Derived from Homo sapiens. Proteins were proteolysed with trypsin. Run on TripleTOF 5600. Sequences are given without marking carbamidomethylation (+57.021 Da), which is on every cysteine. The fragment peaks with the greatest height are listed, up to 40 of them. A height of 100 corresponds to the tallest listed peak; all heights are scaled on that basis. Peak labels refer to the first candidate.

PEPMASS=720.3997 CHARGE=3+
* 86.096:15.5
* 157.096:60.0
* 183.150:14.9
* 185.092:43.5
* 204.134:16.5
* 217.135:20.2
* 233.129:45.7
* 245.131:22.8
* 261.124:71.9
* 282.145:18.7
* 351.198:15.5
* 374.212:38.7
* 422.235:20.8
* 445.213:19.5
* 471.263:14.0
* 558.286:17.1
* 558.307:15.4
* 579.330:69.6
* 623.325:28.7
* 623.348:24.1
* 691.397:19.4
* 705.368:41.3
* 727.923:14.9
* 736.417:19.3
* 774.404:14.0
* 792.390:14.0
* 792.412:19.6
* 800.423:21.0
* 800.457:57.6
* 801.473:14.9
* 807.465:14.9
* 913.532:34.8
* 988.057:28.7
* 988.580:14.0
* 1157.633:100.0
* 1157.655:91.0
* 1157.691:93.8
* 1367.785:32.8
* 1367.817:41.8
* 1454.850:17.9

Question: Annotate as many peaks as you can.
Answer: L/I immonium = 86.096, a2 = 157.096, b2 = 185.092, y2 = 204.134, int(PF-CO) = 217.135, int(PY-CO) = 233.129, int(PF) = 245.131, int(PY) = 261.124, b3 = 282.145, y3 = 351.198, y4 = 422.235, b4 = 445.213, int(PPYI) = 471.263, b5 = 558.286, y11++ = 579.330, b6 = 705.368, y14++ = 727.923, b7 = 792.390, y8 = 800.457, y9 = 913.532, y18++ = 988.057, y11 = 1157.655, y13 = 1367.785

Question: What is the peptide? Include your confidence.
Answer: SPPYIFSPIPFLGHAIAFGK (very high)